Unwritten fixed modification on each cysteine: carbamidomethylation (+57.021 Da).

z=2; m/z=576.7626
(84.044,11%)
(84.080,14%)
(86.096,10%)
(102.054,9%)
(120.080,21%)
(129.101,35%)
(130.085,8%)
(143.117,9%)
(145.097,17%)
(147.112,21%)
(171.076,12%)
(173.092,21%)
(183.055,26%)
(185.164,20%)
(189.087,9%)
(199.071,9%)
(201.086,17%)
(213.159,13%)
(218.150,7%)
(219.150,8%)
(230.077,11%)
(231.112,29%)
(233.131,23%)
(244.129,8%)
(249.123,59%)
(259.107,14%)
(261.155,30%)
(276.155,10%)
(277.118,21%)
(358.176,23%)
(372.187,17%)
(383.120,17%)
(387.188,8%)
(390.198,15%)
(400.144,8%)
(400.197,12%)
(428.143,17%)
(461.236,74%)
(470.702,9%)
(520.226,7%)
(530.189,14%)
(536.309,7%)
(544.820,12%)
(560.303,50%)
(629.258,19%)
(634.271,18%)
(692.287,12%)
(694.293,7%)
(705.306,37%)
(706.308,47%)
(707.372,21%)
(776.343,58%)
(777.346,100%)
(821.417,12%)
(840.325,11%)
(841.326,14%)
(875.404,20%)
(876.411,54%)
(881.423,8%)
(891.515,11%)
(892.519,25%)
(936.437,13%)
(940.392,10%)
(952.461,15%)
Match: ESDNFVAENK (prob. 99%)
PTMs: none; Calculated monoisotopic mass: 1151.5095 Da; Precursor error: +1.0 ppm; Intensity explained: 31%; Residues the ladder does not order: E1-S2
Peak assignments:
* 147.112 = y1
* 261.155 = y2
* 390.198 = y3
* 461.236 = y4
* 560.303 = y5
* 707.372 = y6
* 821.417 = y7
* 936.437 = y8
* 692.287 = b6
* 129.101 = y1-H2O
* 130.085 = y1-NH3
* 244.129 = y2-NH3
* 372.187 = y3-H2O
* 199.071 = b2-H2O
* 428.143 = b4-H2O
* 102.054 = a1
* 189.087 = a2
* 84.044 = imm. E-H2O
* 84.080 = imm. K-NH3
* 120.080 = imm. F
Probable co-eluting peptide: EFVAANDEEK, 2+, precursor 576.26. Ions: y2 276.155, b2 277.118, y4 520.226, y5 634.271, y6 705.306, y7 776.343, y8 875.404

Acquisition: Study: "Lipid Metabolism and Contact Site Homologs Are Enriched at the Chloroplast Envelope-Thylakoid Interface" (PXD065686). The biological source of the sample is Lathyrus oleraceus. Sample details: material: chloroplast membrane fraction; extract: sucrose gradient membrane fraction, in-gel tryptic digest. Digestion: trypsin. Run on Orbitrap Eclipse.